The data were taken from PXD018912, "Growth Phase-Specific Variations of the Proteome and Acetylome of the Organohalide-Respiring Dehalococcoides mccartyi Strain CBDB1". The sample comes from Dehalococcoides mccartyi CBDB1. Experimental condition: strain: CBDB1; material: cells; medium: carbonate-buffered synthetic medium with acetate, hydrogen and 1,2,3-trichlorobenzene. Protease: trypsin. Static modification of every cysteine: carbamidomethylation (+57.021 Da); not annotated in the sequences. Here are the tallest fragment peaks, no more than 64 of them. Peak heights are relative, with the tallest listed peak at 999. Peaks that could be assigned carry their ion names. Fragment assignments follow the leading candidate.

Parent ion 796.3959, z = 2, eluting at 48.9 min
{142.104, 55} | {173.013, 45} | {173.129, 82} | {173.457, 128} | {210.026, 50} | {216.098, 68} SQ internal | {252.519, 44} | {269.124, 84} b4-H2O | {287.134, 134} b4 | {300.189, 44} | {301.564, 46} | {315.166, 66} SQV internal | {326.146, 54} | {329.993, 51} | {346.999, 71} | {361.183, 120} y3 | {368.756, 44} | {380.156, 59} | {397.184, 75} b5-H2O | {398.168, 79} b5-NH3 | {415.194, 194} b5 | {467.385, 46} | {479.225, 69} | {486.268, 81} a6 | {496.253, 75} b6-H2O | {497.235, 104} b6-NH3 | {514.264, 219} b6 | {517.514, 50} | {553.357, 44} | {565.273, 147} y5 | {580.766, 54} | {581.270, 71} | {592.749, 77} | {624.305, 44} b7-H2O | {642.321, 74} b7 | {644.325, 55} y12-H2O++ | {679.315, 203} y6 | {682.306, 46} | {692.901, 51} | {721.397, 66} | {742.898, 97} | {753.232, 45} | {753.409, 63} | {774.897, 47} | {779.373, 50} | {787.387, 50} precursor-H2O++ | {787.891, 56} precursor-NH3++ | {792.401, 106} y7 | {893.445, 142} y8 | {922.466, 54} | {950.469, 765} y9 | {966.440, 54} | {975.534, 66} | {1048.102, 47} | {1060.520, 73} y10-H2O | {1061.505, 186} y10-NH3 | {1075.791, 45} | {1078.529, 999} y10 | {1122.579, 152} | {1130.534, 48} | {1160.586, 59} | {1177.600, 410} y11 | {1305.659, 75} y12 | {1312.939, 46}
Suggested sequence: AGASQVQGTINGFGER, probability 99%
Modifications: none
Elemental formula: C66H106N22O24
Calculated monoisotopic mass: 1590.7750 Da
Mass error: +1.4 ppm
Explained intensity: 68%
Backbone bonds with an ion: 9 of 15
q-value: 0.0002
Protein match: Citramalate synthase (cbdbA803, A0A916KMD2)
Location: 222-237
Precursor neutral mass: 1590.777 Da
Stretches of unproven order: A1-S4, G12-F13, G14-R16